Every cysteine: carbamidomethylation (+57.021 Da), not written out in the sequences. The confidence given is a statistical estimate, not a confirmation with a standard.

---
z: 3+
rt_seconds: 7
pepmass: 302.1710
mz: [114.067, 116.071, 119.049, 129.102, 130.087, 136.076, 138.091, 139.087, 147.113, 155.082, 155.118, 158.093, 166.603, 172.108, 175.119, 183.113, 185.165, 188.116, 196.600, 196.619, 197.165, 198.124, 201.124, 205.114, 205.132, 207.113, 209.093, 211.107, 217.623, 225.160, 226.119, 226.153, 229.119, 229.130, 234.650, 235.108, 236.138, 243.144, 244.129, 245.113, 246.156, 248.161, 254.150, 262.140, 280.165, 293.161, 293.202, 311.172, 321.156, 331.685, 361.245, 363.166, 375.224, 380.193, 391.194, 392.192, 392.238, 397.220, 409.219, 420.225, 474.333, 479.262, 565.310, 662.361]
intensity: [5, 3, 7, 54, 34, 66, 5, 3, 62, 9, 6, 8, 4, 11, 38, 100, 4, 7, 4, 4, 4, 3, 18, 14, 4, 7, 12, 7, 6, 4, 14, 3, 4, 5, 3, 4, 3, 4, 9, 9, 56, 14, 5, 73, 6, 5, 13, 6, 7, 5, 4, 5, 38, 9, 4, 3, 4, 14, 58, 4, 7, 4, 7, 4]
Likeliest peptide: NKPGVYAR, probability 99%
Molecular formula: C40H65N13O11; Matched intensity: 34%; Backbone bonds with an ion: 6 of 7; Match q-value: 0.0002; Species: Salmo salar; Order not fixed by the main ion series: N1-K2
Peak identities: imm Y at 136.076 | y3+ at 409.219 | y2+ at 246.156 | y1+ at 175.119 | b2-NH3+ at 226.119 | b4+ at 397.220 | y3++ at 205.114 | b4-NH3+ at 380.193 | y1-NH3+ at 158.093 | y5+ at 565.310 | int(PGV) at 254.150 | y6++ at 331.685 | y2-NH3+ at 229.130 | y6+ at 662.361 | b5-NH3+ at 479.262 | b2+ at 243.144 | y3-NH3++ at 196.600 | y3-NH3+ at 392.192

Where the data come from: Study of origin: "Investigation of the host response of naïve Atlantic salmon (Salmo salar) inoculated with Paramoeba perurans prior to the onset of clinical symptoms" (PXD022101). The sample derives from Salmo salar. Recorded for this sample: material: blood serum. The proteins were cleaved with trypsin. MS2 spectra: HCD, acquired on Q Exactive.